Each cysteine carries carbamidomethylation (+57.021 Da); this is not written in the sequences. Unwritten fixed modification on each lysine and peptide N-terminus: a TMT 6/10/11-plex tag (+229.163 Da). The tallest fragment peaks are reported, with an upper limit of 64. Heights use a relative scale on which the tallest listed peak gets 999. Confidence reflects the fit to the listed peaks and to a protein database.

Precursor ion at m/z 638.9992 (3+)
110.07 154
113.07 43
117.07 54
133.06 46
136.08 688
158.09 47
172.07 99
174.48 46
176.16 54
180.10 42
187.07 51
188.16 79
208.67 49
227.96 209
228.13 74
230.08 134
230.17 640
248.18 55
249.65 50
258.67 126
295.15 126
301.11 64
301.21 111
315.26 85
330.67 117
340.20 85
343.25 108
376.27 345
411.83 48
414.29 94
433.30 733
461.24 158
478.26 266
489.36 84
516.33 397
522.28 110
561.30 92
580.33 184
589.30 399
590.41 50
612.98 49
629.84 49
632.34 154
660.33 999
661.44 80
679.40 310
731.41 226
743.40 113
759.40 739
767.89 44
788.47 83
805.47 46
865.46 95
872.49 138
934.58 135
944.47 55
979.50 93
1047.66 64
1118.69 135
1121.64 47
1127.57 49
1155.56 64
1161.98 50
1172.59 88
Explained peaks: 376.27 y1; 433.30 y2; 580.33 y3; 743.40 y4; 301.21 b1; 461.24 b2; 589.30 b3; 660.33 b4; 759.40 b5; 872.49 b6; 1172.59 b9; 516.33 y3-64; 679.40 y4-64; 865.46 y6-64; 979.50 y7-64; 1155.56 b9-17; 561.30 a3; 632.34 a4; 731.41 a5; 172.07 NG internal; 187.07 GE internal; 228.13 LN internal; 301.11 NGE internal; 136.08 imm. Y; 230.17 intact tag
Possible sequences:
* ACQAVLNGEYM[+15.9949]GK - almost certain, 99%
Calculated monoisotopic mass: 1913.9745 Da; Intensity explained: 68%; Backbone bonds with an ion: 10 of 12; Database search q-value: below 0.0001; Residues the ladder does not order: N7-E9

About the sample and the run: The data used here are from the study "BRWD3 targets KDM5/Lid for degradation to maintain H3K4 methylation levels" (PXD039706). The specimen is from Drosophila melanogaster. Conditions of this sample: material: embryos; time: 18-24 h after egg laying; extract: anti-HA immunoprecipitation; mixed conditions: BRWD3-HA IP and Oregon-R control IP, 3 replicates each. Proteins were subjected to digestion with trypsin. Recorded with HCD fragmentation (instrument: Orbitrap Fusion).